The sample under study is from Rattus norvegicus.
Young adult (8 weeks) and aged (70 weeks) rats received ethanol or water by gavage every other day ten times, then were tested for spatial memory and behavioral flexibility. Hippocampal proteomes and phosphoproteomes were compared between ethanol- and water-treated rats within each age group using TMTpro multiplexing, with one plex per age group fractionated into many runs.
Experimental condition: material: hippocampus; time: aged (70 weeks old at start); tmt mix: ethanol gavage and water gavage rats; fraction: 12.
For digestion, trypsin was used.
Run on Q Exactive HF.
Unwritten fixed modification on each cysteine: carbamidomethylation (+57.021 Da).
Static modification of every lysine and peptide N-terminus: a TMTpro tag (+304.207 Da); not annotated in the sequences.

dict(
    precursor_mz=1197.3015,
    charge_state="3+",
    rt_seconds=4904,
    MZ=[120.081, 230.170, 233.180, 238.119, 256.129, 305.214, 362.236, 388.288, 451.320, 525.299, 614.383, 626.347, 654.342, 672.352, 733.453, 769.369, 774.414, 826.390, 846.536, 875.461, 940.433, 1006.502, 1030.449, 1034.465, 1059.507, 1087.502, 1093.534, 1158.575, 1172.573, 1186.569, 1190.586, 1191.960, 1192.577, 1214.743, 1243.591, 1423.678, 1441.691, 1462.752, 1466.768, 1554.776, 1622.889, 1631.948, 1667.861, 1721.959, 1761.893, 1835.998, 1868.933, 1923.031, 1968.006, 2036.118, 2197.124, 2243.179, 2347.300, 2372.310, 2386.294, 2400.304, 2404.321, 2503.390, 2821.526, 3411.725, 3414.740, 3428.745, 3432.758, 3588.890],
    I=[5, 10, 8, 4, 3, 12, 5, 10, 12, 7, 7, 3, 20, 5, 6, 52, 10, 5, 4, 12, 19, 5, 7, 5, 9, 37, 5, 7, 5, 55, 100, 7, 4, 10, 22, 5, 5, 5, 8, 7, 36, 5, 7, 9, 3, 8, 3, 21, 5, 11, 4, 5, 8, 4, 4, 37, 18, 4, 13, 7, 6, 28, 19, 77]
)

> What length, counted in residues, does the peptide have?
Number of residues: 24.

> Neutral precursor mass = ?
Result 3588.883 Da; calc: (m/z − 1.00728) × 3.

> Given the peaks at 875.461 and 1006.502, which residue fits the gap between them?
The gap equals 131.041 and corresponds to methionine (M), which has a residue mass of 131.040.

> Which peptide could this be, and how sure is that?
GYEN[+0.9840]GNFVGPTIISNVKPSMTCYK, 99%

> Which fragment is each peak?
120.081 = F immonium | 238.119 = int GPT-H2O | 256.129 = int GPT | 305.214 = whole tag | 362.236 = b1 | 451.320 = y1 | 525.299 = b2 | 614.383 = y2 | 626.347 = a3 | 654.342 = b3 | 733.453 = int SNVK | 769.369 = b4 | 774.414 = y3 | 826.390 = b5 | 875.461 = y4 | 940.433 = b6 | 1006.502 = y5 | 1059.507 = a7 | 1087.502 = b7 | 1093.534 = y6 | 1158.575 = a8 | 1172.573 = y7-H2O | 1186.569 = b8 | 1190.586 = y7 | 1243.591 = b9 | 1423.678 = b11-H2O | 1441.691 = b11 | 1554.776 = b12 | 1622.889 = y8 | 1667.861 = b13 | 1721.959 = y9 | 1835.998 = y10 | 1868.933 = b15 | 1923.031 = y11 | 1968.006 = b16 | 2036.118 = y12 | 2347.300 = y15 | 2372.310 = a17 | 2386.294 = y16-H2O | 2400.304 = b17 | 2404.321 = y16 | 2503.390 = y17 | 2821.526 = y20

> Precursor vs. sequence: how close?
Calculated m/z 1197.2999 implies an error of +1.4 ppm.

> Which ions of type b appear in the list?
b1, b2, b3, b4, b5, b6, b7, b8, b9, b11, b12, b13, b15, b16 and b17.

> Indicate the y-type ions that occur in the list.
y1, y2, y3, y4, y5, y6, y7, y8, y9, y10, y11, y12, y15, y16, y17 and y20.